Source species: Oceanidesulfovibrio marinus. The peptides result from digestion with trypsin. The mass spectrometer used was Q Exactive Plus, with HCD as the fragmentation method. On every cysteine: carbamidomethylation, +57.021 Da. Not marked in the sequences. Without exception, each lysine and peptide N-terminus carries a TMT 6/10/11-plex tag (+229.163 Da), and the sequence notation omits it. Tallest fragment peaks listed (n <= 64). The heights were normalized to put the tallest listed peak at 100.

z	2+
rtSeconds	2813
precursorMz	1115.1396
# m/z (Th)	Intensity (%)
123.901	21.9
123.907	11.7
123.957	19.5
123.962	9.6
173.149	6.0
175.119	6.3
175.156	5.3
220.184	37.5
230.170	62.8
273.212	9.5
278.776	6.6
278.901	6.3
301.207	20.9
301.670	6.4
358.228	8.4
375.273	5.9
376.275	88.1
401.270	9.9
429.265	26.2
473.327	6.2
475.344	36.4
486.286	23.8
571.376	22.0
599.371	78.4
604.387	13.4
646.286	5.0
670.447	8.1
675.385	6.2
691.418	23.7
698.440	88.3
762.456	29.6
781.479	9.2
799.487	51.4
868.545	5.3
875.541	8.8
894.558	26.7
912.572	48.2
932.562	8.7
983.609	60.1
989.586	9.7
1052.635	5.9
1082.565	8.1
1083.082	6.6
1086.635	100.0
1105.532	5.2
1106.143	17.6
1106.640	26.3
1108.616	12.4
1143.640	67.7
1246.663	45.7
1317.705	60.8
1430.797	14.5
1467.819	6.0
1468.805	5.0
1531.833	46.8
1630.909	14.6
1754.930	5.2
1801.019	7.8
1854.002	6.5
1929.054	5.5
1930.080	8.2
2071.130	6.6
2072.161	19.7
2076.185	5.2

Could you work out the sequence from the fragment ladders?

Charge 2+ and m/z 1115.1396 put the neutral mass of the precursor at 2228.265 Da.

y series (read from the C-terminus; start 19.018, water plus a proton):
y1 376.275: +357.257 = K(+229.16)
y2 475.344: +99.069 = V
y3 604.387: +129.043 = E
y4 691.418: +87.031 = S
y5 762.456: +71.038 = A
y6 875.541: +113.085 = L/I
y7 932.562: +57.021 = G
y8 989.586: +57.024 = G
y9 1086.635: +97.049 = P
y10 1246.663: +160.028 = C(+57.02)
y11 1317.705: +71.042 = A
y12 1430.797: +113.092 = L/I
y13 1531.833: +101.036 = T
y14 1630.909: +99.076 = V
y16 1801.019: +170.110 = perhaps A + V, or G + L/I (order unknown)
From the final y ion to the full peptide (MH+): 428.25 = perhaps A + Q, after taking off the terminal +229.16 (order unknown)

b ions in order from the N-terminus, measured from a proton (1.007):
b1 301.207: +300.200 = A with the terminal +229.16
b2 358.228: +57.021 = G
b3 429.265: +71.037 = A
b4 486.286: +57.021 = G
b5 599.371: +113.085 = L/I
b6 698.440: +99.069 = V
b7 799.487: +101.047 = T
b8 912.572: +113.085 = L/I
b9 983.609: +71.037 = A
b10 1143.640: +160.031 = C(+57.02)
b ion 1467.819: +324.179 = an unread stretch
b ion 1754.930: +287.111 = perhaps T + W (order unknown)
b ion 1854.002: +99.072 = V
From the end of the b ladder to the whole peptide (MH+, less water): 357.26 = K(+229.16)

Calculated mass 2228.260 Da; matched peptide AGAGLVTIACPGGIASEVK. These steps cannot tell L from I.

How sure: 0.99
Peak annotations:
y1+: 376.28
y2+: 475.34
y3+: 604.39
y4+: 691.42
y5+: 762.46
y6+: 875.54
y7+: 932.56
y8+: 989.59
y9+: 1086.64
y10+: 1246.66
y11+: 1317.71
y12+: 1430.80
y13+: 1531.83
y14+: 1630.91
y16+: 1801.02
y18+: 1929.05
b1+: 301.21
b2+: 358.23
b3+: 429.27
b4+: 486.29
b5+: 599.37
b6+: 698.44
b7+: 799.49
b8+: 912.57
b9+: 983.61
b10+: 1143.64
b14+: 1467.82
b17+: 1754.93
b18+: 1854.00
b7-H2O+: 781.48
b8-H2O+: 894.56
a1+: 273.21
a3+: 401.27
a5+: 571.38
a6+: 670.45
whole tag: 230.17